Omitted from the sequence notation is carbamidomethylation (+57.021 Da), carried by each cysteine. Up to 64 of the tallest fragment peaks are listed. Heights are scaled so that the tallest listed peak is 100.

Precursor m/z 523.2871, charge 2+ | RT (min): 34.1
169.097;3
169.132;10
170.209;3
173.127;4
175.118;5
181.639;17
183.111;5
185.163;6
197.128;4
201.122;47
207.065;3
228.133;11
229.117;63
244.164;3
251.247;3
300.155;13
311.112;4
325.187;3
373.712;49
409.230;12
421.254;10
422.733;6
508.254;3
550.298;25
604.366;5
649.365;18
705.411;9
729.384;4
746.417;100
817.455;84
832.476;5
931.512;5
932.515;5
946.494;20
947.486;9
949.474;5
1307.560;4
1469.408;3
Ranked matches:
* VEAPVEFVR (0.99)
Theoretical neutral mass: 1044.5604 Da | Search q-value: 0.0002 | Protein match: Protein transport protein SSS1 (SSS1, P35179) | Protein's organism: Saccharomyces cerevisiae | Measured neutral mass: 1044.560 Da | Order not fixed by the main ion series: F7-V8
Annotation:
* 169.097 = int(AP)
* 169.132 = int(PV-CO)
* 175.118 = y1
* 197.128 = int(PV)
* 201.122 = a2
* 229.117 = b2
* 300.155 = b3
* 325.187 = y5++
* 373.712 = y6++
* 409.230 = y7++
* 421.254 = y3
* 550.298 = y4
* 649.365 = y5
* 729.384 = y6-NH3
* 746.417 = y6
* 817.455 = y7
* 946.494 = y8

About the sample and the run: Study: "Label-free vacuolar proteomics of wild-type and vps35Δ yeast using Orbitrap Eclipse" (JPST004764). The sample derives from Saccharomyces cerevisiae. Sample details: strain: BY4741; material: isolated vacuoles; genotype: wild type; time: stationary phase. Proteolytic enzyme: trypsin. Precursors were fragmented using HCD; instrument: Orbitrap Eclipse.